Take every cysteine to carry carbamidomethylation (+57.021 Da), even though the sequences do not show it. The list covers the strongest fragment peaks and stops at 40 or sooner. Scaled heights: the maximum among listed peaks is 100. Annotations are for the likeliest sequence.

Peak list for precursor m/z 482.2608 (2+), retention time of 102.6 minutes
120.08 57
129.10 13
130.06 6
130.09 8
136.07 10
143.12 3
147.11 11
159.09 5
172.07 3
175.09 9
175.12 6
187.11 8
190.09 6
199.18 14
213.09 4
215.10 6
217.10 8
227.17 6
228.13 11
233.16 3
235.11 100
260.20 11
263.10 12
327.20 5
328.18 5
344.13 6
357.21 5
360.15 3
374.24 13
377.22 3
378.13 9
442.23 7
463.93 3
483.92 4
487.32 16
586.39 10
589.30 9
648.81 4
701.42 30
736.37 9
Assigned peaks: 120.08 imm F; 129.10 y1-H2O; 130.09 y1-NH3; 147.11 y1; 187.11 int. DV-CO; 215.10 int. DV; 228.13 int. LN; 235.11 a2; 260.20 y2; 263.10 b2; 327.20 int. VLN; 328.18 int. DVL; 357.21 y3-NH3; 374.24 y3; 378.13 b3; 442.23 int. DVLN; 487.32 y4; 586.39 y5; 701.42 y6
Sequence: DFDVLNLK
P(correct): 99%
Modifications: none
Formula: C44H70N10O14
Calculated monoisotopic mass: 962.5073 Da
Precursor error: -0.3 ppm
Share of listed intensity explained: 73%
Backbone bonds with an ion: 6 of 7
Residues the ladder does not order: D1-F2

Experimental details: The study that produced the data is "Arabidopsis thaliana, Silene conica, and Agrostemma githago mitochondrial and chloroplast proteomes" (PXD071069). Recorded for this sample: organism: Arabidopsis thaliana; strain: Col-0; material: purified chloroplasts from rosette leaves; time: about 9 weeks after sowing; medium: potting mix, short day (10 h light); extract: PreOmics iST lysis, S-trap tryptic digest. Proteins were proteolysed with trypsin. Spectra were acquired by HCD fragmentation; the instrument was Q Exactive HF.